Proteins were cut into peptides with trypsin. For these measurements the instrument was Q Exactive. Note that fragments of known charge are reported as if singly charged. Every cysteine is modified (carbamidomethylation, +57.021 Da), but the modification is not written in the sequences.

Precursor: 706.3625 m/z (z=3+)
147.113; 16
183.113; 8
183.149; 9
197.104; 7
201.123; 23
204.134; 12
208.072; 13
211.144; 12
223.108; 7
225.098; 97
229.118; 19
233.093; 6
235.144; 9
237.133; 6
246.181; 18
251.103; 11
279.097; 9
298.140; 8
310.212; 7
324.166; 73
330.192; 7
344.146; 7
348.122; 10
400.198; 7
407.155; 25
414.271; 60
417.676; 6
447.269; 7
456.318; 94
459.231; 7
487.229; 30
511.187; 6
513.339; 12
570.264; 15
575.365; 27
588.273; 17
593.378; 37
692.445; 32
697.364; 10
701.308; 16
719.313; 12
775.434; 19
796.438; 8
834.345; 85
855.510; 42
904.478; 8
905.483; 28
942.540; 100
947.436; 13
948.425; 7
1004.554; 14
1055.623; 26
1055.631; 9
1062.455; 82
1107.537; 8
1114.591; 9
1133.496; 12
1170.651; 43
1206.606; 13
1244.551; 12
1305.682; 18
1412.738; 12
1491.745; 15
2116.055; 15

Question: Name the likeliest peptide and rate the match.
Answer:
1) SHVYTMDIDLSYVHPIVK [99%]

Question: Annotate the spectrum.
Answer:
  147.113 y_1
  183.113 int. LS-18
  183.149 int. PI-28
  197.104 a_2
  201.123 int. LS
  211.144 int. PI
  223.108 int. SY-28
  225.098 b_2
  229.118 int. DI
  233.093 int. TM
  237.133 int. HV
  246.181 y_2
  251.103 int. SY
  310.212 int. PIV
  324.166 b_3
  344.146 int. DID
  348.122 int. TMD
  400.198 int. HVY
  417.676 b_7^2+
  447.269 int. VHPI
  456.318 y_4
  459.231 a_4
  487.229 b_4
  511.187 int. YTMD
  570.264 b_5-18
  588.273 b_5
  593.378 y_5
  692.445 y_6
  701.308 b_6-18
  719.313 b_6
  834.345 b_7
  855.510 y_7
  942.540 y_8
  947.436 b_8
  1055.623 y_9
  1062.455 b_9
  1170.651 y_10
  1244.551 b_11-18

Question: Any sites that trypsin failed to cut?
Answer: The peptide contains none.

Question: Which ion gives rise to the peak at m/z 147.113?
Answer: m/z 147.113 is labelled y_1, which refers to the last residue (K), charge 1+.